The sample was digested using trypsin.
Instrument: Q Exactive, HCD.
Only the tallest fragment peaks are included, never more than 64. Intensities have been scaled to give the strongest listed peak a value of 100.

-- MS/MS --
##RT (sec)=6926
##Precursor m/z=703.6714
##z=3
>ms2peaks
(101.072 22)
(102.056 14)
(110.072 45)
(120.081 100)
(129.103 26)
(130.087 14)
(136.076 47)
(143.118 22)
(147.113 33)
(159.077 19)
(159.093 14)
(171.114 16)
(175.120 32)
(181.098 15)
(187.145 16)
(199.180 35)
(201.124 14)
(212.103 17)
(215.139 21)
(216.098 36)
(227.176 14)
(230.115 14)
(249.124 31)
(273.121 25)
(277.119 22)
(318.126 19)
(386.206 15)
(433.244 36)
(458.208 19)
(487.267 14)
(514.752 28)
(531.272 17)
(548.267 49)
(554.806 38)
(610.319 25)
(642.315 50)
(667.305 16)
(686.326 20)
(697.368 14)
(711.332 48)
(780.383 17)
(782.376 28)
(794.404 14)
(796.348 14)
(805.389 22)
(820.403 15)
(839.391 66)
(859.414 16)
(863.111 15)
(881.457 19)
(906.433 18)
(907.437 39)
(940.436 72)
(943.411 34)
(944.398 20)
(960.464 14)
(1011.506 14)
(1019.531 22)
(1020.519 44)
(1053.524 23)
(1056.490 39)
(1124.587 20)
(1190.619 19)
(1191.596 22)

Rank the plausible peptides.
FEPNHGNFLLTGAYDNTAK (confident)

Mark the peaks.
imm F	120.081
y9	940.436
y8	839.391
y5	548.267
y6	711.332
imm Y	136.076
imm H	110.072
b9	1056.490
int. NT	216.098
y4	433.244
int. LL-CO	199.180
b8	943.411
y1	147.113
a2	249.124
y7	782.376
y1-H2O	129.103
y10	1053.524
b2	277.119
int. LT	215.139
int. TG	159.077
int. PN	212.103
y16-H2O^2	859.414
int. LT-CO	187.145
y1-NH3	130.087
int. LL	227.176
y2-NH3	201.124
b7	796.348
imm E	102.056
int. TGA	230.115

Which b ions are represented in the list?
b2, b7, b8 and b9.

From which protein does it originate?
U4/U6 small nuclear ribonucleoprotein Prp4 (PRPF4, A0A8V1AGK5, Gallus gallus), residues 556 to 574.